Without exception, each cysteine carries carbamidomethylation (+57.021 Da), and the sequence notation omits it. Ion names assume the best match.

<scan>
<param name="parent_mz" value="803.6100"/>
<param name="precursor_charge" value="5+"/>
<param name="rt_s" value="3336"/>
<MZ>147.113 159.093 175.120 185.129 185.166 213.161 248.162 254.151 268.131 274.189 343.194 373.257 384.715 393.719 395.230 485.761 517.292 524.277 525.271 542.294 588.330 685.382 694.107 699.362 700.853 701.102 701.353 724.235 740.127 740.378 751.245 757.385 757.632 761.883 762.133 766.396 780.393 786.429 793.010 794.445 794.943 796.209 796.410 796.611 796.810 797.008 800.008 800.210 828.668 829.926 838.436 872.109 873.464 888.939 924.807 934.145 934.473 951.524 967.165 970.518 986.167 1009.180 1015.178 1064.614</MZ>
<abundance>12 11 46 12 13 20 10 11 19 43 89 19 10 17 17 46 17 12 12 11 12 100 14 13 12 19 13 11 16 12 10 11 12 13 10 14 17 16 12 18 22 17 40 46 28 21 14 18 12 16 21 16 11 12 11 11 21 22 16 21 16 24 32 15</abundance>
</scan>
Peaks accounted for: 175.120 y1+; 274.189 y2+; 517.292 y4+; 588.330 y5+; 685.382 y6+; 343.194 y6++; 786.429 y7+; 393.719 y7++; 873.464 y8+; 970.518 y9+; 485.761 y9++; 780.393 b20+++; 872.109 b22+++; 934.145 b23+++; 967.165 b24+++; 986.167 b25+++; 1015.178 b26+++; 384.715 y7-H2O++; 800.008 parent-NH3^5; 159.093 W immonium; 800.210 parent-NH3^5 iso1; 934.473 b23+++ iso1
Peptide matches:
1. HGRLDSPTFHLTLHYPTEHVQFWVGSPSTPAGWVR at M+1 (90%)
Modifications: none; Formula: C186H266N52O49; Taxon: Homo sapiens; Neutral mass: 4013.014 Da (M+1 peak); Residues whose order the peaks leave open: H1-V20, Q21-F22, G32-W33

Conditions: Biological source: Homo sapiens. The peptides come from proteins digested with trypsin. Fragmentation used: HCD.